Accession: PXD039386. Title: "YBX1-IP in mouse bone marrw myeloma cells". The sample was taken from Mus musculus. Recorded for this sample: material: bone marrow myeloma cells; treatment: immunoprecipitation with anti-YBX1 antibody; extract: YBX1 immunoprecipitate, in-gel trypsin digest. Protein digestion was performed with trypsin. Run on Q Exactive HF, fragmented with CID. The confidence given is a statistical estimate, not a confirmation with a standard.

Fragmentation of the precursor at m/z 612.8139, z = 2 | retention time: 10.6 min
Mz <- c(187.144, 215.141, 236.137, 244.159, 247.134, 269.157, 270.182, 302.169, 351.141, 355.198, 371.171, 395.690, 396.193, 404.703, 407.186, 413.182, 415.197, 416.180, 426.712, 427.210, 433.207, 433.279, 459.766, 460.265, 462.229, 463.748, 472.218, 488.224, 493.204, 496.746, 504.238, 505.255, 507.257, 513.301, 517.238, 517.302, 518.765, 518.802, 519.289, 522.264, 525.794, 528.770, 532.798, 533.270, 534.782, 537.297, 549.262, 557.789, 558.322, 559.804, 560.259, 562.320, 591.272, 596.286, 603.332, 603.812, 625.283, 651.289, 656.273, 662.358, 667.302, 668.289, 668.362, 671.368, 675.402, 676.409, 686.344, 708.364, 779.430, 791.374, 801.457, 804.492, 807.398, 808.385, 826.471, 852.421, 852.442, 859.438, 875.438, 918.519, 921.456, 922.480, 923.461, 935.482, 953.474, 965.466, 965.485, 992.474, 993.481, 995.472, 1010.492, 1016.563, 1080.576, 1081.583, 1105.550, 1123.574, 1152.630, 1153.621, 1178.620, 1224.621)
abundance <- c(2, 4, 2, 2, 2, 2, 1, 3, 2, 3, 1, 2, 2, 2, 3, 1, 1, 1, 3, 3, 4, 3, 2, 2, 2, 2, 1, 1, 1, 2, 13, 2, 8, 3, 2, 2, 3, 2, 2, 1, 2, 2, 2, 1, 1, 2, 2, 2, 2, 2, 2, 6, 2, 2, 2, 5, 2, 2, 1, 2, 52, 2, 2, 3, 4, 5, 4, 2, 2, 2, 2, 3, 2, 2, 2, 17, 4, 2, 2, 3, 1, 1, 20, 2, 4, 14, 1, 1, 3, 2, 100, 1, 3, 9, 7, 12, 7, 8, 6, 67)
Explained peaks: {"433.207": "y3+", "504.238": "y4+", "667.302": "y5+", "852.421": "y6+", "426.712": "y6++", "923.461": "y7+", "462.229": "y7++", "1010.492": "y8+", "1123.574": "y9+", "215.141": "b2+", "302.169": "b3+", "558.322": "b5+", "921.456": "b8+", "415.197": "y3-H2O+", "416.180": "y3-NH3+", "992.474": "y8-H2O+", "993.481": "y8-NH3+", "496.746": "y8-H2O++", "1105.550": "y9-H2O+", "355.198": "b4-H2O+", "517.238": "b9-NH3++", "187.144": "a2+", "603.812": "p-H2O++", "1224.621": "p+", "507.257": "int SAK[+57.0215]Y", "549.262": "int K[+57.0215]YAE"}
Candidate: TISAK[+57.0215]YAEER
Probability: 90%
Mods: carbamidomethylation on K5
Elemental formula: C52H85N15O19
Monoisotopic mass: 1223.6146 Da
Bonds covered: 8 of 9
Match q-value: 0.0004
Protein match: Myosin-9 (Myh9, Q8VDD5)
Position in protein: 1455-1464
Species: Mus musculus
Order not shown by the fragments: E9-R10